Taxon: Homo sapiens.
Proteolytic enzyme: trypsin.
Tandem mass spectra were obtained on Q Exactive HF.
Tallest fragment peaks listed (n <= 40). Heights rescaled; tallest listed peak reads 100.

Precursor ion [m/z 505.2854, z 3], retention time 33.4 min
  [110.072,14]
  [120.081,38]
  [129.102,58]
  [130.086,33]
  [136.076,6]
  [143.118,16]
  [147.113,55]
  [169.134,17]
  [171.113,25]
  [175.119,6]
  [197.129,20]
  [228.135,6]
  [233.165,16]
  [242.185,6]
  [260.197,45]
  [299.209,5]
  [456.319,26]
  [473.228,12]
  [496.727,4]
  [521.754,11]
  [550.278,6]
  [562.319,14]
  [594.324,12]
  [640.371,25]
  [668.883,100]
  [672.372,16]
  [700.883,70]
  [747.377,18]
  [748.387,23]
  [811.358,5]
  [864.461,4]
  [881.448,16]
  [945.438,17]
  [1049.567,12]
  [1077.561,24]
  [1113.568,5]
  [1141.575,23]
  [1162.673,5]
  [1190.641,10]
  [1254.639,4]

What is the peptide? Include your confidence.
IGGVTERM(+15.99)PTPVIK (99%)

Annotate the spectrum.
[(129.102, "y1-H2O"), (130.086, "y1-NH3"), (143.118, "a2"), (147.113, "y1"), (171.113, "b2"), (228.135, "b3"), (242.185, "y2-H2O"), (260.197, "y2"), (456.319, "y4"), (594.324, "y10^2"), (640.371, "y12-CH4SO^2"), (668.883, "y13-CH4SO^2"), (672.372, "y12^2"), (700.883, "y13^2")]

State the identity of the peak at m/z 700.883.
m/z 700.883, ion y13^2, the last 13 residues (GGVTERMPTPVIK), charge 2+.

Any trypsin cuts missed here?
Uncut after R7; total 1.

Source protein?
Fumarate hydratase, mitochondrial (FH, P07954), residues 81 to 94.

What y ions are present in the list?
y1, y2, y4, y10, y12 and y13.